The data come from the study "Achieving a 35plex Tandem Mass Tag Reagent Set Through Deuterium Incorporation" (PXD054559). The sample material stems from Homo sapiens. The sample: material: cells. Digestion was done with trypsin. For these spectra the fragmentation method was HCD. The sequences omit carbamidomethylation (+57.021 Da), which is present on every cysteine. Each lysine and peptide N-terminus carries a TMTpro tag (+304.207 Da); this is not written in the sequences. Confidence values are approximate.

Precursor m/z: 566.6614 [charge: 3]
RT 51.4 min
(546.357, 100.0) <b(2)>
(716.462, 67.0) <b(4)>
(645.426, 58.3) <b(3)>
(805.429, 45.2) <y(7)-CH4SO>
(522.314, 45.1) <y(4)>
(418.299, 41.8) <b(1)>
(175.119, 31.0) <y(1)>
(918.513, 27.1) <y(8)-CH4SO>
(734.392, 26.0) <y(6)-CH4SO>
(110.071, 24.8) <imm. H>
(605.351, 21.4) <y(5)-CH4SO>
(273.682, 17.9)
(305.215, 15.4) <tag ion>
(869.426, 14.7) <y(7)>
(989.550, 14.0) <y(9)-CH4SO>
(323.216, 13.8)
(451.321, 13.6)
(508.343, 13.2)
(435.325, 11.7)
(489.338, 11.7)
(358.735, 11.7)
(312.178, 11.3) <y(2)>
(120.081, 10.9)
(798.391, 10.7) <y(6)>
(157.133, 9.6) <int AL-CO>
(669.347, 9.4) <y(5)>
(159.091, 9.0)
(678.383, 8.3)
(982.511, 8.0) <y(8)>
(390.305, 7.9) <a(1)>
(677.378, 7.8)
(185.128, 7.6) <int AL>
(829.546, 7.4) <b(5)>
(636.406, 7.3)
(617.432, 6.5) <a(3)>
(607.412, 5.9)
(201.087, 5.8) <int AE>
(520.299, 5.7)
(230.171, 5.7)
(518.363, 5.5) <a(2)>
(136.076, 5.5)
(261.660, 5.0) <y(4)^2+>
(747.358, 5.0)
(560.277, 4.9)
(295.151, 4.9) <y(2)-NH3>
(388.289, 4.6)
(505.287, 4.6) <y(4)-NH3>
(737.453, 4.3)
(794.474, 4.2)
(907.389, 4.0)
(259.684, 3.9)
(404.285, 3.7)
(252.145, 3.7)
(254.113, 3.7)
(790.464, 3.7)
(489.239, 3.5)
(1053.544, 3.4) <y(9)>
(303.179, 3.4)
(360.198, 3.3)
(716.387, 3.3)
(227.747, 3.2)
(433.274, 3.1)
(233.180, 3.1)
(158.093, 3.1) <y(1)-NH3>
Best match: LQVALAEM(ox)PLHR 0.99
PTMs: oxidation on M8; Chemical formula: C69[13C]7H129N19[15N]2O20S; Calculated monoisotopic mass: 1696.9619 Da; Backbone bonds with an ion: 10 of 11; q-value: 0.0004; Taxon: Homo sapiens; Order taken from the database: P9-L10